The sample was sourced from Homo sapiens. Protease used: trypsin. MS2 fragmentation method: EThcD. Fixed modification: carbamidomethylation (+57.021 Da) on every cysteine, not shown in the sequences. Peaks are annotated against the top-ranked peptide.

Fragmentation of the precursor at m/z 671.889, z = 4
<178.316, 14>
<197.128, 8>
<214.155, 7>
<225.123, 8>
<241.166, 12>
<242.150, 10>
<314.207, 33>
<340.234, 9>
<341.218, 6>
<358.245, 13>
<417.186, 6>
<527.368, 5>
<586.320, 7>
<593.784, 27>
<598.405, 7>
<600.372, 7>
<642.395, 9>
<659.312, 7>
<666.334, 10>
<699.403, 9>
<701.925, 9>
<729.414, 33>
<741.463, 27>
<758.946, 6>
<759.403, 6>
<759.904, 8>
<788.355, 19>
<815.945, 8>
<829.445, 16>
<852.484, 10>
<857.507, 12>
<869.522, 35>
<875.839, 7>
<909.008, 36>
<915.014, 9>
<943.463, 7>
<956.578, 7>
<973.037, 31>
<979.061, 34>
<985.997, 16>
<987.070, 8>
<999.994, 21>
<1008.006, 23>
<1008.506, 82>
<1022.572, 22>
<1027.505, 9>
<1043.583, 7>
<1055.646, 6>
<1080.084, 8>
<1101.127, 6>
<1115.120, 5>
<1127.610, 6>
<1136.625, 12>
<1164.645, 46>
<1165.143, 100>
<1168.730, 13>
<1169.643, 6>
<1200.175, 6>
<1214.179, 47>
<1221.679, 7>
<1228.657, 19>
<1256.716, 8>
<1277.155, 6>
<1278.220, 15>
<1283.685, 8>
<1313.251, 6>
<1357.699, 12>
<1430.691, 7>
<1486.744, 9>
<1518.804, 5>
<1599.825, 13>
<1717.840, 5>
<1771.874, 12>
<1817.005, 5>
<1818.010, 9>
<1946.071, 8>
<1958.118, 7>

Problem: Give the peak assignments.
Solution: y17²⁺ (987.070), z5 (527.368), z6 (642.395), z7 (741.463), z8 (869.522), z10 (1169.643), z11 (1283.685), z13²⁺ (759.403), z14²⁺ (815.945), z16²⁺ (915.014), z17²⁺ (979.061), z18²⁺ (1043.583), z20²⁺ (1164.645), z21²⁺ (1214.179), b2 (242.150), b3 (341.218), c3 (358.245), c5 (600.372), c6 (729.414), c7 (857.507), c8 (956.578), c9 (1055.646), c10 (1168.730), c12²⁺ (701.925), c13²⁺ (758.946), c15 (1817.005), c15²⁺ (909.008), c16²⁺ (973.037), c17²⁺ (1022.572), c18²⁺ (1080.084), c19²⁺ (1136.625), c20²⁺ (1165.143), c21²⁺ (1221.679), c22²⁺ (1278.220), c22³⁺ (852.484), z13+H (1518.804), z17+H (1958.118), b2-NH3 (225.123), a2 (214.155), z13²⁺+i (759.904), c15+i (1818.010)

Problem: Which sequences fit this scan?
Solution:
* QLVEIEKVVLHPNYHQVDIGLIK (high)

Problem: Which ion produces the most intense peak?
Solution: m/z 1165.143 corresponds to c20²⁺, i.e. the first 20 residues (QLVEIEKVVLHPNYHQVDIG), charge 2+.

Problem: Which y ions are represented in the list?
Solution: y17.